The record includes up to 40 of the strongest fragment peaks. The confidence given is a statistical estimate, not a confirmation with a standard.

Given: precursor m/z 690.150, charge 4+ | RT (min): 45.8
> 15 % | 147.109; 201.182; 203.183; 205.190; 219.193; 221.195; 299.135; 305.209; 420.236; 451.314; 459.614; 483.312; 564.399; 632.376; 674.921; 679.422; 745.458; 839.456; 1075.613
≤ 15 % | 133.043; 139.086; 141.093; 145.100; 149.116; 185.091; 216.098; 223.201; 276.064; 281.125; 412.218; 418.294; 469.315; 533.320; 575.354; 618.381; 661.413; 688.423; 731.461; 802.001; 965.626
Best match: (itraq8)-DLK(itraq8)PSNLLLNTTC(cam)DLK(itraq8)
Chance of being right: 50%
Runners-up: (itraq8)-DLK(itraq8)PSNLLINTTC(cam)DLK(itraq8) (confidence 50%)
Leucine and isoleucine cannot be told apart here.
Neutral mass: 2756.571 Da
Ion assignments for the first candidate: 133.043 = imm C(cam), 185.091 = internal PS, 216.098 = internal NT, 276.064 = internal C(cam)D, 281.125 = internal PSN-H2O, 299.135 = internal PSN, 305.209 = cleaved tag, 412.218 = internal PSNL, 420.236 = b(1), 451.314 = y(1), 483.312 = b(3)++, 533.320 = b(2), 564.399 = y(2), 575.354 = b(5)++, 632.376 = b(6)++, 661.413 = y(3)-H2O, 679.422 = y(3), 745.458 = b(8)++, 802.001 = b(9)++, 839.456 = y(4), 965.626 = b(3)

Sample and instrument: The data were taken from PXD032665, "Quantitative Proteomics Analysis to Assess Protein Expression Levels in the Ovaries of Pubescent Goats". In terms of species, the sample is from Capra hircus. Sample conditions: strain: Anhui white goat; material: ovary; itraq mix: prepubertal and pubertal ovaries. Enzyme: trypsin. Instrument of acquisition: Q Exactive HF.